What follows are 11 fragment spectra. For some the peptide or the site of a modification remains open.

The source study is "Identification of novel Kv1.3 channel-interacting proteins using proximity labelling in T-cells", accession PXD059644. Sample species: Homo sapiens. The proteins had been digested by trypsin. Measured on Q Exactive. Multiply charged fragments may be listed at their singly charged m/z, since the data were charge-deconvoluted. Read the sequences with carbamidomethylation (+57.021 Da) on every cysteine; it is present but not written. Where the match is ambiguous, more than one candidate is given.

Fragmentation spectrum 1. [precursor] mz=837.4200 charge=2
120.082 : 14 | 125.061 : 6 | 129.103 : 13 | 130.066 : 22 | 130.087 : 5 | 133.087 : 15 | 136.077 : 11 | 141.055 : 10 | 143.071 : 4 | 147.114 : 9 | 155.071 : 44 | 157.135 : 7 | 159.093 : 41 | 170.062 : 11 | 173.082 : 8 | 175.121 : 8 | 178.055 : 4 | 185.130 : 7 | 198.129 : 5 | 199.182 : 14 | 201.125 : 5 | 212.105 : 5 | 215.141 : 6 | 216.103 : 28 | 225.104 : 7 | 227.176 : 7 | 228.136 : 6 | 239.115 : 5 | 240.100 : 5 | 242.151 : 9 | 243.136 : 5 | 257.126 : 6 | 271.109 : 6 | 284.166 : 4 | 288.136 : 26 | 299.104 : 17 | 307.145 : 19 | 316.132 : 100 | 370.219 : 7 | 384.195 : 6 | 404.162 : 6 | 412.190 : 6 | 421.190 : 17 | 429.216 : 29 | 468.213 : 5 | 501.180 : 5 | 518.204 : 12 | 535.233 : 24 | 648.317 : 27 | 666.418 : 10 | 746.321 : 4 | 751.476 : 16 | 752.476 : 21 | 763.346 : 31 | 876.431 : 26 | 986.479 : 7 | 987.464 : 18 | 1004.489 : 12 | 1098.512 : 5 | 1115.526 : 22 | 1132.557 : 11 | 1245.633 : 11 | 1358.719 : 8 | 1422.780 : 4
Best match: WELLQQLDLNNCK [99%]
Error: +0.7 ppm | Residues whose order the peaks leave open: W1-E2
Annotated peaks: 129.103 = y1-H2O | 130.087 = y1-NH3 | 147.114 = y1 | 159.093 = imm. W | 199.182 = int(LL-CO) | 215.141 = int(EL-CO) | 227.176 = int(LL) | 228.136 = int(LN) | 242.151 = int(LQ) | 243.136 = int(EL) | 257.126 = int(QQ) | 288.136 = a2 | 307.145 = y2 | 316.132 = b2 | 404.162 = y3-NH3 | 421.190 = y3 | 429.216 = b3 | 518.204 = y4-NH3 | 535.233 = y4 | 648.317 = y5 | 746.321 = y6-NH3 | 763.346 = y6 | 876.431 = y7 | 986.479 = y8-H2O | 987.464 = y8-NH3 | 1004.489 = y8 | 1115.526 = y9-NH3 | 1132.557 = y9 | 1245.633 = y10 | 1358.719 = y11

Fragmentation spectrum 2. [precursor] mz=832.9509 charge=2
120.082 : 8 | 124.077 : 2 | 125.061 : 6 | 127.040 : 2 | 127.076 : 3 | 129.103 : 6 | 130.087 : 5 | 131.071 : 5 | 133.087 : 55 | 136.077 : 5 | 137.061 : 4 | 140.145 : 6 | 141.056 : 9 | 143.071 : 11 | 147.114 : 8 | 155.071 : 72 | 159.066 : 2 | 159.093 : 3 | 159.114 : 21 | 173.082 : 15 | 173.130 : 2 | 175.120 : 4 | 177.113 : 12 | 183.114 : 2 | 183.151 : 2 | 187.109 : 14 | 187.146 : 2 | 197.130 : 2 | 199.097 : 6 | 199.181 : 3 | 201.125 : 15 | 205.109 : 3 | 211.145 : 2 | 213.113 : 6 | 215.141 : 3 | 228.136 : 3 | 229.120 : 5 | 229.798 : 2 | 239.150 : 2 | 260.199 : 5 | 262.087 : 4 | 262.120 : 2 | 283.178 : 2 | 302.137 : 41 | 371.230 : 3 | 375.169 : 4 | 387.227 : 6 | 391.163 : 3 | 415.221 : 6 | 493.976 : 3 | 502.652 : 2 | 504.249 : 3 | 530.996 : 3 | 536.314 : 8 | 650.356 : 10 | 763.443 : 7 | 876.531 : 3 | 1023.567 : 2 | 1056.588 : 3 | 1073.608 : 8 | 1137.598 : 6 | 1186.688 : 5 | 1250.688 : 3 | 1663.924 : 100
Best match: SVDIINM(ox)LLNFEIK [99%]
Error: +1.1 ppm | Residues whose order the peaks leave open: S1-V2, F11-E12
Annotated peaks: 120.082 = imm. F | 129.103 = y1-H2O | 130.087 = y1-NH3 | 147.114 = y1 | 159.114 = a2 | 187.109 = b2 | 260.199 = y2 | 302.137 = b3 | 371.230 = y3-H2O | 387.227 = a4 | 391.163 = int(NFE) | 415.221 = b4 | 504.249 = int(LNFE) | 536.314 = y4 | 650.356 = y5 | 763.443 = y6 | 876.531 = y7 | 1023.567 = y8 | 1073.608 = y9-CH4SO | 1137.598 = y9 | 1186.688 = y10-CH4SO | 1250.688 = y10

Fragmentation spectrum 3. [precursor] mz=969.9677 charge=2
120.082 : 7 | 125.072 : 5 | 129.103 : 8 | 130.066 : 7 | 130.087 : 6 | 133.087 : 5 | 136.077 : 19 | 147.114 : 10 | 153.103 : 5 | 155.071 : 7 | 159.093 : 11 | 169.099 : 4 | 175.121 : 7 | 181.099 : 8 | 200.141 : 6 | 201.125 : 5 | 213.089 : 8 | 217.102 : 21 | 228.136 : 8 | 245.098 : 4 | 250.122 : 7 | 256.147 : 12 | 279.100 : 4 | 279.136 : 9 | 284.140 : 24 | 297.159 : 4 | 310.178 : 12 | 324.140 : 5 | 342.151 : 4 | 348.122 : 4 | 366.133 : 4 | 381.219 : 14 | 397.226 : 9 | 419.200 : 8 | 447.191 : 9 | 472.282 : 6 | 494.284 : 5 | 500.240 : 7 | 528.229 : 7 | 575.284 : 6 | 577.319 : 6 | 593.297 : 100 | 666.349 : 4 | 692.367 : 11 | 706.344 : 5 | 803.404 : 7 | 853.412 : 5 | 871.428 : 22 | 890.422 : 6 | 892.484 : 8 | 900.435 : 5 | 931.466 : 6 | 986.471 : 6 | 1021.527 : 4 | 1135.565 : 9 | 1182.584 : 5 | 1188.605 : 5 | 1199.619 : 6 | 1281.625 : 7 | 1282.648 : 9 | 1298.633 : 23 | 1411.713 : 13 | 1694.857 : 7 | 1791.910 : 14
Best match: M(ox)PPWIYNESLVPDAYK [99%]
Error: -1.3 ppm | Residues whose order the peaks leave open: S9-L10, P12-D13
Annotated peaks: 129.103 = y1-H2O | 130.087 = y1-NH3 | 136.077 = imm. Y | 147.114 = y1 | 159.093 = imm. W | 181.099 = b2-CH4SO | 201.125 = int(SL) | 213.089 = int(PD) | 217.102 = a2 | 245.098 = b2 | 256.147 = int(PW-CO) | 284.140 = int(PW) | 310.178 = y2 | 324.140 = b3-H2O | 342.151 = b3 | 381.219 = y3 | 397.226 = int(PWI) | 447.191 = int(PDAY) | 500.240 = a4 | 528.229 = b4 | 575.284 = y5-H2O | 577.319 = b5-CH4SO | 593.297 = y5 | 692.367 = y6 | 892.484 = y8 | 1021.527 = y9 | 1135.565 = y10 | 1282.648 = b11-CH4SO | 1298.633 = y11 | 1411.713 = y12 | 1694.857 = y14 | 1791.910 = y15

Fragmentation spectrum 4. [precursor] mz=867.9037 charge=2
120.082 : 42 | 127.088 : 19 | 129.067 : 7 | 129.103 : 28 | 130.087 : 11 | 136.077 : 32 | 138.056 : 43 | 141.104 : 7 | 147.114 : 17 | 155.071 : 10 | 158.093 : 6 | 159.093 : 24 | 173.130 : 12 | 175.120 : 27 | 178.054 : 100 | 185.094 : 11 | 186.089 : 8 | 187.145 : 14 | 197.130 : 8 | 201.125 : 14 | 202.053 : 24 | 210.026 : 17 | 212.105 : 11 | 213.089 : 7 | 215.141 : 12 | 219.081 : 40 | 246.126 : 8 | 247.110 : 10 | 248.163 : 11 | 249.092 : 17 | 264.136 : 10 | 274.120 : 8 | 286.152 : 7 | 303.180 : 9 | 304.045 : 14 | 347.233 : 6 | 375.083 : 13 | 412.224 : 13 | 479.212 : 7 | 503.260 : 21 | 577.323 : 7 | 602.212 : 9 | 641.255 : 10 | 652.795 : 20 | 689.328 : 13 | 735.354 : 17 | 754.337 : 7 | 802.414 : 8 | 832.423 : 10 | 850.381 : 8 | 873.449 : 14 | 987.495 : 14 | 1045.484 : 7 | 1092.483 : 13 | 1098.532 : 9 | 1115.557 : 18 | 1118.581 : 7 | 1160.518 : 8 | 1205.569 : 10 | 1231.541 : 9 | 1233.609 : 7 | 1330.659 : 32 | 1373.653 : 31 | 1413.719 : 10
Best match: AM(ox)WPDGQQDITEVTK [99%]
Error: -0.1 ppm | Residues whose order the peaks leave open: A1-M2, G6-I10, T11-E12
Annotated peaks: 129.103 = y1-H2O | 130.087 = y1-NH3 | 147.114 = y1 | 159.093 = imm. W | 219.081 = b2 | 248.163 = y2 | 347.233 = y3 | 577.323 = y5 | 1118.581 = y10 | 1233.609 = y11 | 1330.659 = y12

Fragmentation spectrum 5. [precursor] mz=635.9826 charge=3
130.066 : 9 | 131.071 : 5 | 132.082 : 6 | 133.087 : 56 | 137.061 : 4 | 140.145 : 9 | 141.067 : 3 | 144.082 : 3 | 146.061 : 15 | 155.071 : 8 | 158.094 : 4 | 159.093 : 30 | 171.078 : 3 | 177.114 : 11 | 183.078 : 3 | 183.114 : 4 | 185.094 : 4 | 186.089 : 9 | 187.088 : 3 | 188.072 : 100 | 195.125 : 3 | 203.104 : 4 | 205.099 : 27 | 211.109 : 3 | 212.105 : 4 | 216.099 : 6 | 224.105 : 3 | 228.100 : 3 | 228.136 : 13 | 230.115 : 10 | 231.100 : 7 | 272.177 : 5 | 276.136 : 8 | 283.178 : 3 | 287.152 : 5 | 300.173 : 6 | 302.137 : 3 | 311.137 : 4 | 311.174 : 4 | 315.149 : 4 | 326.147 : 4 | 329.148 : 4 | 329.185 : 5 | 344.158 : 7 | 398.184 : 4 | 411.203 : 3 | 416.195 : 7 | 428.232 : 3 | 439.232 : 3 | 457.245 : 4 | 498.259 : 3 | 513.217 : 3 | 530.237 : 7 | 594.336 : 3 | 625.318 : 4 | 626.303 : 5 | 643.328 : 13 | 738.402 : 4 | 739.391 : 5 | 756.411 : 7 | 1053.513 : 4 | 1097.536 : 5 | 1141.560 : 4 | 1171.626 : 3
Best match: QGANSRPVNQTPPPEGEK [55%]
Annotated peaks: 130.066 = y2-NH3++ | 158.094 = a2 | 186.089 = b2

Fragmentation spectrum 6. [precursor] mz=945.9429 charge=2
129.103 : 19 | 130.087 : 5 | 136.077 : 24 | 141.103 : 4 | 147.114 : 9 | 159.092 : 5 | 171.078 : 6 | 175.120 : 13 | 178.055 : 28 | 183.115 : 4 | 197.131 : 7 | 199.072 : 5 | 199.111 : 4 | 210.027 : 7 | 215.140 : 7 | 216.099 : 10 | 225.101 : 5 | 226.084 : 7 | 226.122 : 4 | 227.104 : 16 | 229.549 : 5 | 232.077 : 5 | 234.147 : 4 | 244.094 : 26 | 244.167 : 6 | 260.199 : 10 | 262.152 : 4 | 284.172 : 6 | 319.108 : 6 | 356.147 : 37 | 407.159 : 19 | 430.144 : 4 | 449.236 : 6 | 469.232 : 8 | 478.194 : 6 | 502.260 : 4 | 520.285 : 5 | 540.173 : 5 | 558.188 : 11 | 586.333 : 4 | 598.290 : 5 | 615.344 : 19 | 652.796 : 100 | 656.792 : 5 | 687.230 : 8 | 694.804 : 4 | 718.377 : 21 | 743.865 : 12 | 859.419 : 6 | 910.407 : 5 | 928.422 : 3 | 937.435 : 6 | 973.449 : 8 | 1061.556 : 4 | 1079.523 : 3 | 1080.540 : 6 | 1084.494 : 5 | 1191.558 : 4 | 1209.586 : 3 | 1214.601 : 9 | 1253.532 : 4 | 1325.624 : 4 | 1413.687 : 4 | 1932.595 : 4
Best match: NEYAAQLQNFNGEQHK [99%]
Error: +3.0 ppm | Residues whose order the peaks leave open: N1-E2, A5-Q6, L7-Q8, F10-N11, G12-Q14
Annotated peaks: 129.103 = y1-H2O | 130.087 = y1-NH3 | 136.077 = imm. Y | 147.114 = y1 | 216.099 = a2 | 226.084 = b2-H2O | 244.094 = b2 | 284.172 = y2 | 407.159 = b3 | 478.194 = b4 | 598.290 = y5 | 859.419 = y7 | 937.435 = precursor-NH3++ | 973.449 = y8 | 1084.494 = y9-NH3 | 1214.601 = y10 | 1325.624 = y11-NH3 | 1413.687 = y12

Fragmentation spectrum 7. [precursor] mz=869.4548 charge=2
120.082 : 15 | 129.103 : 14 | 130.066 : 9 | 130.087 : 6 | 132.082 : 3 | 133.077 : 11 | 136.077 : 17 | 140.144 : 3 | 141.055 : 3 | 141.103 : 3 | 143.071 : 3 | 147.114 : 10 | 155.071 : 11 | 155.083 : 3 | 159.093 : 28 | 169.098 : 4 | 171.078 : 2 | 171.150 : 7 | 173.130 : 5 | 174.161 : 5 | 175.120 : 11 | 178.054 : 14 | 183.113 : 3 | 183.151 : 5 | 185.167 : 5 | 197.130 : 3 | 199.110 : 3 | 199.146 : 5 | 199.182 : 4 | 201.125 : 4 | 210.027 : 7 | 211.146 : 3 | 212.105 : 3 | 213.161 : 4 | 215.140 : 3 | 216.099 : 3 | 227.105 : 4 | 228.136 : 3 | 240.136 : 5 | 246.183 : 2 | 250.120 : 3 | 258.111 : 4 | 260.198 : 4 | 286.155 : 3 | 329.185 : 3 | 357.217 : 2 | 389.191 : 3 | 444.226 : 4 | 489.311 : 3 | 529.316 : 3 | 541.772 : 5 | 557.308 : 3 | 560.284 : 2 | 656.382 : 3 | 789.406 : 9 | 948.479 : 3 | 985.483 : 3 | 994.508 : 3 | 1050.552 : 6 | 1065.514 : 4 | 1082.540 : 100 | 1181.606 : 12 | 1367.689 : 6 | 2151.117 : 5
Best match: LGSLWVPGGQGGSGNPVR [85%]
Error: -0.4 ppm | Residues whose order the peaks leave open: L1-W5, G8-N15, P16-V17
Annotated peaks: 159.093 = imm. W | 175.120 = y1 | 212.105 = int(PGG) | 240.136 = b3-H2O | 444.226 = int(GSLW) | 529.316 = a5 | 541.772 = y12++ | 557.308 = b5 | 656.382 = b6 | 985.483 = y11 | 1065.514 = y12-NH3 | 1082.540 = y12 | 1181.606 = y13 | 1367.689 = b15

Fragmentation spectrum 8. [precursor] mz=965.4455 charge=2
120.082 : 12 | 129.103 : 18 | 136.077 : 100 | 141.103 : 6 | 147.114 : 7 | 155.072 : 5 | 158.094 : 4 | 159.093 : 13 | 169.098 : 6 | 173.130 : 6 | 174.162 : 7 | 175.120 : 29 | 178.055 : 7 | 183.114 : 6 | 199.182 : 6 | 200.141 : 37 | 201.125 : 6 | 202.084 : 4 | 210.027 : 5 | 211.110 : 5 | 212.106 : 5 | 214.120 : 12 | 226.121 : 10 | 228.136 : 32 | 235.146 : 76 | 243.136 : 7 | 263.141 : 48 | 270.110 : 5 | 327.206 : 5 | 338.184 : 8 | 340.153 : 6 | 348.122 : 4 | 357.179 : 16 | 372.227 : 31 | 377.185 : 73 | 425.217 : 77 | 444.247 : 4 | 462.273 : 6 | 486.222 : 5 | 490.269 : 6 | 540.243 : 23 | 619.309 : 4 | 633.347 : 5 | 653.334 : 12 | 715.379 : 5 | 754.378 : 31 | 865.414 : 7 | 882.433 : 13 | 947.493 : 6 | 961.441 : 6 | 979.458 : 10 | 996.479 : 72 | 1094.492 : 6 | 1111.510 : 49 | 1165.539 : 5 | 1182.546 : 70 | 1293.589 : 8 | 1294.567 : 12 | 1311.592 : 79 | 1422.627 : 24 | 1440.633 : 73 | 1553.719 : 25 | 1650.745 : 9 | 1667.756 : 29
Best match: YVNLEEADNQTLDSYR [99%]
Error: +0.6 ppm | Residues whose order the peaks leave open: Y1-V2
Annotated peaks: 136.077 = imm. Y | 158.094 = y1-NH3 | 175.120 = y1 | 200.141 = int(NL-CO) | 214.120 = int(VN) | 228.136 = int(NL) | 235.146 = a2 | 243.136 = int(LE) | 263.141 = b2 | 327.206 = int(VNL) | 338.184 = y2 | 357.179 = int(NLE) | 377.185 = b3 | 425.217 = y3 | 462.273 = a4 | 486.222 = int(NLEE) | 490.269 = b4 | 540.243 = y4 | 619.309 = b5 | 653.334 = y5 | 754.378 = y6 | 865.414 = y7-NH3 | 882.433 = y7 | 979.458 = y8-NH3 | 996.479 = y8 | 1094.492 = y9-NH3 | 1111.510 = y9 | 1182.546 = y10 | 1293.589 = y11-H2O | 1294.567 = y11-NH3 | 1311.592 = y11 | 1422.627 = y12-H2O | 1440.633 = y12 | 1553.719 = y13 | 1650.745 = y14-NH3 | 1667.756 = y14

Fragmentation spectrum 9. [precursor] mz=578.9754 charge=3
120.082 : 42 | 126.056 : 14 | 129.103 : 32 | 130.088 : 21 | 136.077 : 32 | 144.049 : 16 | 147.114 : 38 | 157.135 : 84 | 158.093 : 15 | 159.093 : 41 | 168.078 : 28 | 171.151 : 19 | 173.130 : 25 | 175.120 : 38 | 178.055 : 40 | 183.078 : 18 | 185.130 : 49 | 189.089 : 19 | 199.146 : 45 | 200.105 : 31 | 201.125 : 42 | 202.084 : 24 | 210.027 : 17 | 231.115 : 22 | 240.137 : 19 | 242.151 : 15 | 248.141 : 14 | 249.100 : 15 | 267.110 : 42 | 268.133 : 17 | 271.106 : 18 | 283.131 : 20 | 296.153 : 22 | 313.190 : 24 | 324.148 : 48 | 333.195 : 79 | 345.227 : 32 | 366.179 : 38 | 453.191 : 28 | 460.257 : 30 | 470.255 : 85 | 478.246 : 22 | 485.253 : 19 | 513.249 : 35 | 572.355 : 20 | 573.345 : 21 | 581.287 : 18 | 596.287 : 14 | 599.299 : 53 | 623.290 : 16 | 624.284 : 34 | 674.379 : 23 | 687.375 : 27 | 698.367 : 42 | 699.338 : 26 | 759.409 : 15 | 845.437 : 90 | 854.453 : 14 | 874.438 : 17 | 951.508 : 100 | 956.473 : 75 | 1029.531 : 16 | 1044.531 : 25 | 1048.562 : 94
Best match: SNSVSLVPPGSSHTLPR [90%]
Error: -1.0 ppm | Residues whose order the peaks leave open: S1-N2, S3-V4, S5-V7, G10-P16
Annotated peaks: 158.093 = y1-NH3 | 175.120 = y1 | 202.084 = b2 | 271.106 = b3-H2O | 674.379 = y13++ | 687.375 = b7 | 854.453 = y8 | 951.508 = y9 | 1048.562 = y10

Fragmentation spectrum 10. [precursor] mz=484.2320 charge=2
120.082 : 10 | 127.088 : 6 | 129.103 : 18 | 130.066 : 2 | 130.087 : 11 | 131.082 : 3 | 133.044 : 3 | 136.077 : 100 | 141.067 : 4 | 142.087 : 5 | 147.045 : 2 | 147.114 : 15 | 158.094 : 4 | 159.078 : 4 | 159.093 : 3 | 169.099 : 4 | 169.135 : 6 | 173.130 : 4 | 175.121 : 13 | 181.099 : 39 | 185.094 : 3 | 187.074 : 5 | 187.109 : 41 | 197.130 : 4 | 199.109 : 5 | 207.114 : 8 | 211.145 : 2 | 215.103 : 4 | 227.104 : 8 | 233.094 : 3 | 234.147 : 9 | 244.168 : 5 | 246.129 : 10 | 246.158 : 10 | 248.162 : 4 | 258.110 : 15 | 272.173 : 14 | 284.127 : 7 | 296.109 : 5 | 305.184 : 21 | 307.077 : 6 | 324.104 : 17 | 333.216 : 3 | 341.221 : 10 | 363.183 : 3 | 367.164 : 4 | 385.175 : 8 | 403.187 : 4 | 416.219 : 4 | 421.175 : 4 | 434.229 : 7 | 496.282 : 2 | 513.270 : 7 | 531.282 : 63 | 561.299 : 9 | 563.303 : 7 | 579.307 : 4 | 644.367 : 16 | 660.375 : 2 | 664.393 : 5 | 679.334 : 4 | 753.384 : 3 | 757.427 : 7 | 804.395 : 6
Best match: YCIPEGTK [99%]
Error: +1.4 ppm | Residues whose order the peaks leave open: none
Annotated peaks: 129.103 = y1-H2O | 130.087 = y1-NH3 | 131.082 = int(GT-CO) | 133.044 = imm. C(cam) | 136.077 = imm. Y | 141.067 = int(GT-H2O) | 147.114 = y1 | 159.078 = int(GT) | 187.074 = int(EG) | 199.109 = int(PE-CO) | 211.145 = int(IP) | 227.104 = int(PE) | 248.162 = y2 | 284.127 = int(PEG) | 296.109 = a2 | 305.184 = y3 | 324.104 = b2 | 385.175 = int(PEGT) | 416.219 = y4-H2O | 434.229 = y4 | 513.270 = y5-H2O | 531.282 = y5 | 644.367 = y6 | 804.395 = y7

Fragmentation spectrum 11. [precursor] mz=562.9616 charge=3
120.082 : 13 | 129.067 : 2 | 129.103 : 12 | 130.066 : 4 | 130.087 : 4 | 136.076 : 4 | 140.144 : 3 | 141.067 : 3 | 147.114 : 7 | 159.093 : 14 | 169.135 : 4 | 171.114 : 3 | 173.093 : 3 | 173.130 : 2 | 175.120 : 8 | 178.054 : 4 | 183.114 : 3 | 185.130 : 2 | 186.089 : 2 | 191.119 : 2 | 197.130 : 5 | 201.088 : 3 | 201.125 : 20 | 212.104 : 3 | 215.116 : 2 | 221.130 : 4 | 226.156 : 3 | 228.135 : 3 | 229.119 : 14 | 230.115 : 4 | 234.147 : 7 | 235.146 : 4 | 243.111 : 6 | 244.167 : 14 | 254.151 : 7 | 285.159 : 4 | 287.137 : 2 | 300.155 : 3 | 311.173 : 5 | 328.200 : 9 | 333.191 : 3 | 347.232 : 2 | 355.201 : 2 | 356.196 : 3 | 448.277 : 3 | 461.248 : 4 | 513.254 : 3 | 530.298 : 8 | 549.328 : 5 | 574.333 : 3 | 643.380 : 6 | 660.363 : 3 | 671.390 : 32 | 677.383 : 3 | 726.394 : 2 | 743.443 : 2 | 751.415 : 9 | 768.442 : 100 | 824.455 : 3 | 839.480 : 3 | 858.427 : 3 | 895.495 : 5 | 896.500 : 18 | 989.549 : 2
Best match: KKDEEDLWISAQPK [90%]
Error: +0.3 ppm | Residues whose order the peaks leave open: D3-L7, S10-Q12
Annotated peaks: 129.103 = b2++ | 130.087 = y1-NH3 | 147.114 = y1 | 159.093 = imm. W | 226.156 = y2-H2O | 244.167 = y2 | 355.201 = b3-NH3 | 530.298 = y5 | 643.380 = y6 | 858.427 = b7